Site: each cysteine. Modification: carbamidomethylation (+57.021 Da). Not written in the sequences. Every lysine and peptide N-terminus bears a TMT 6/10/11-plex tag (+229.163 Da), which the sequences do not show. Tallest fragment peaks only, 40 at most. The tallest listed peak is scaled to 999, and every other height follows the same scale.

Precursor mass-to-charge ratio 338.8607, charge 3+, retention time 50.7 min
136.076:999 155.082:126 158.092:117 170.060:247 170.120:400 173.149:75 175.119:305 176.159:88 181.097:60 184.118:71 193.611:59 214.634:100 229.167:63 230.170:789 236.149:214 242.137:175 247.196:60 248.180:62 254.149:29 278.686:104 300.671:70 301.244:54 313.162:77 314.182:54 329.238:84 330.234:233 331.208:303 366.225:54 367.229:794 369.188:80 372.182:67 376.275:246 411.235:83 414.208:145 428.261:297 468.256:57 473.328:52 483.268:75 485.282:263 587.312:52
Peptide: HYGPGVR [99%]
Modified residues: only the fixed ones
Formula: C43[13C]4H72N13[15N]O11
Calculated mass: 1013.5610 Da
Bonds covered: 5 of 6
Protein match: F-box only protein 50 (NCCRP1, Q6ZVX7)
Position in protein: 236-242
Taxon: Homo sapiens
Precursor neutral mass: 1013.560 Da
Annotation:
136.08 immonium Y
367.23 b1
230.17 cleaved tag
175.12 y1
331.21 y3
428.26 y4
485.28 y5
155.08 internal-GP
158.09 y1-17
214.63 y4(2+)
411.24 y4-17
184.12 b1(2+)
468.26 y5-17
314.18 y3-17
587.31 b3
254.15 internal-PGV

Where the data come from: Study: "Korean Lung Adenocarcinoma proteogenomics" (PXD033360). The biological material was derived from Homo sapiens. Sample details: material: lung tissue; clinical group: never-smoker lung adenocarcinoma without EGFR or ALK alteration; extract: tryptic peptides, high-pH reversed-phase fraction, global proteome; fraction: 12. Digest: trypsin. Instrument: Q Exactive; fragmentation: HCD.